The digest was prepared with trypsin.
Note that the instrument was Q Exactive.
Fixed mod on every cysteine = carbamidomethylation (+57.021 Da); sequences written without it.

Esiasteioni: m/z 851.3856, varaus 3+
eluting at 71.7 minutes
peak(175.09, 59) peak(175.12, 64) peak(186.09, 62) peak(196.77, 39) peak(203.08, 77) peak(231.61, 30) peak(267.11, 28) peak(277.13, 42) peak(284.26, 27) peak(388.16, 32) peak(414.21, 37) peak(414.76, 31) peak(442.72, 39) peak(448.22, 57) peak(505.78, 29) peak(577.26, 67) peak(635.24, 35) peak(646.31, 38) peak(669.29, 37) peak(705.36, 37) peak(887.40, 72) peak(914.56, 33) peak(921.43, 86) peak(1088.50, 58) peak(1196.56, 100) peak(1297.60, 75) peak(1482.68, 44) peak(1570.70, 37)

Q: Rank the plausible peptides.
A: MAGQEYVGFSNATFQSEKETGDR
Match probability: 99%

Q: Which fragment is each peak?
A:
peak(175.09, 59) [a2] peak(175.12, 64) [y1] peak(186.09, 62) [int(GQ)] peak(196.77, 39) [unassigned] peak(203.08, 77) [b2] peak(231.61, 30) [unassigned] peak(267.11, 28) [unassigned] peak(277.13, 42) [unassigned] peak(284.26, 27) [unassigned] peak(388.16, 32) [b4] peak(414.21, 37) [unassigned] peak(414.76, 31) [unassigned] peak(442.72, 39) [unassigned] peak(448.22, 57) [y4] peak(505.78, 29) [unassigned] peak(577.26, 67) [y5] peak(635.24, 35) [unassigned] peak(646.31, 38) [unassigned] peak(669.29, 37) [unassigned] peak(705.36, 37) [y6] peak(887.40, 72) [y16^2] peak(914.56, 33) [unassigned] peak(921.43, 86) [y8] peak(1088.50, 58) [unassigned] peak(1196.56, 100) [y10] peak(1297.60, 75) [y11] peak(1482.68, 44) [y13] peak(1570.70, 37) [unassigned]

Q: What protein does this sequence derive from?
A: glutaminase (gls2b, A0A8C4H7N9), residues 296 to 318; it is shared, with other genes numbering 1.

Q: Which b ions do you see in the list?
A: b2 and b4.